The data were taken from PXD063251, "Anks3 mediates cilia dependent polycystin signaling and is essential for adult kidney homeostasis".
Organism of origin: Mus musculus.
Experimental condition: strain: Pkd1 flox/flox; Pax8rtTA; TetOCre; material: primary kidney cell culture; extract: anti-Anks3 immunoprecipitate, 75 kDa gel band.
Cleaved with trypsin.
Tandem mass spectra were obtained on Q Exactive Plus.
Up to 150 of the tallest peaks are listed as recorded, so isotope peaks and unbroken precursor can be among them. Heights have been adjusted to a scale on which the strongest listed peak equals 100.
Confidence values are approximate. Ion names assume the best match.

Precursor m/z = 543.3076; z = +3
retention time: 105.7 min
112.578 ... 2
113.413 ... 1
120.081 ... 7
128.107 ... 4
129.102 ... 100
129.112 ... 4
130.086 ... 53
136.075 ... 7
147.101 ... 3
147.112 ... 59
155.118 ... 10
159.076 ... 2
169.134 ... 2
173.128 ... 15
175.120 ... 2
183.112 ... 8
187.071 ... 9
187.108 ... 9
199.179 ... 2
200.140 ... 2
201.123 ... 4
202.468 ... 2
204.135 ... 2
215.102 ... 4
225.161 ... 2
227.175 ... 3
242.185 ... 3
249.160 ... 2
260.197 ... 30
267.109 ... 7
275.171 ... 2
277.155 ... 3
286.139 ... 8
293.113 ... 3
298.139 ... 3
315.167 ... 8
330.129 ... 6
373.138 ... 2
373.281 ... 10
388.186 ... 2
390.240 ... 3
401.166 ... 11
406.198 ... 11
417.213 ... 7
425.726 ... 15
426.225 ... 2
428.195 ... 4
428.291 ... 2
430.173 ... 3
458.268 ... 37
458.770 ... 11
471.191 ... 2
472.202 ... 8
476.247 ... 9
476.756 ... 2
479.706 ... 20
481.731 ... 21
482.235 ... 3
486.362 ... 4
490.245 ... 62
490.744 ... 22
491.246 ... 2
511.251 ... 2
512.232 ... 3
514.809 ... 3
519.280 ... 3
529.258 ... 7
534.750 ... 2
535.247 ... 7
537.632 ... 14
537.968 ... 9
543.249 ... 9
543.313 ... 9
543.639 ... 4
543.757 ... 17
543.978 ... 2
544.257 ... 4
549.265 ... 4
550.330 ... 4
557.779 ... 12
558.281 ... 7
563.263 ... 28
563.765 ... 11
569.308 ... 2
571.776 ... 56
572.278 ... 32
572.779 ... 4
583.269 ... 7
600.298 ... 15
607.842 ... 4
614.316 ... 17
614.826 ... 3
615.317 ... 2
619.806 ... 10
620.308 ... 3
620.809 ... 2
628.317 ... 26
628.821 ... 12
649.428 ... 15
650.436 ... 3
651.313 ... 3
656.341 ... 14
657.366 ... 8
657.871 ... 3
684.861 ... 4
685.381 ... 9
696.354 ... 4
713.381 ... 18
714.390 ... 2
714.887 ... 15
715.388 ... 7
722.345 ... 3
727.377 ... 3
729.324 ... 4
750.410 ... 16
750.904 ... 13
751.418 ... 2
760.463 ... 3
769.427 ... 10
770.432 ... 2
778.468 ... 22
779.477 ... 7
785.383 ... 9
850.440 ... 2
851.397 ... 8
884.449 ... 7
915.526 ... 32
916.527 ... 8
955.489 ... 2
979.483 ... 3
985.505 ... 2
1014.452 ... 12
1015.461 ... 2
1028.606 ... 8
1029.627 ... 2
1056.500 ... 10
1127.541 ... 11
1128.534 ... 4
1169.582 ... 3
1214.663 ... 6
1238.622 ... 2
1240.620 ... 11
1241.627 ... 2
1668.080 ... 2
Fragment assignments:
147.112  y1 +K
260.197  y2 +L
373.281  y3 +L
486.362  y4 +L
649.428  y5 +Y
778.468  y6 +E
915.526  y7 +H
458.268  y7^2
1028.606  y8 +I
514.809  y8^2
550.330  y9^2 +A
1214.663  y10 +D
607.842  y10^2
714.887  y12^2 +DV
750.410  y13^2 +A
200.140  b2 +KA
315.167  b3 +D
529.258  b5 +VD
600.298  b6 +A
713.381  b7 +I
850.440  b8 +H
425.726  b8^2
979.483  b9 +E
490.245  b9^2
571.776  b10^2 +Y
628.317  b11^2 +L
684.861  b12^2 +L
129.102  y1-18
130.086  y1-17
242.185  y2-18
760.463  y6-18
183.112  b2-17
298.139  b3-17
511.251  b5-18
512.232  b5-17
583.269  b6-17
696.354  b7-17
417.213  b8-17^2
481.731  b9-17^2
563.263  b10-17^2
619.806  b11-17^2
685.381  a7
537.632  parent-17^3
159.076  int. AD-28
187.071  int. AD
187.108  int. DV-28
199.179  int. LL-28
215.102  int. DV
227.175  int. LL
249.160  int. YL-28
267.109  int. HE
277.155  int. YL
286.139  int. ADV
293.113  int. EY
330.129  int. DVD
388.186  int. EYL-18
390.240  int. YLL
401.166  int. ADVD
406.198  int. EYL
430.173  int. HEY
519.280  int. EYLL
136.075  immonium Y
426.225  b8^2 iso1
458.770  y7^2 iso1
482.235  b9-17^2 iso1
490.744  b9^2 iso1
491.246  b9^2 iso2
537.968  parent-17^3 iso1
563.765  b10-17^2 iso1
572.278  b10^2 iso1
572.779  b10^2 iso2
620.308  b11-17^2 iso1
620.809  b11-17^2 iso2
628.821  b11^2 iso1
650.436  y5 iso1
714.390  b7 iso1
715.388  y12^2 iso1
779.477  y6 iso1
916.527  y7 iso1
Proposed sequence: KADVDAIHEYLLLK [near certain, 99%]
Modified residues: none; Taxon: Mus musculus; Observed mass: 1626.901 Da; Order not fixed by the main ion series: none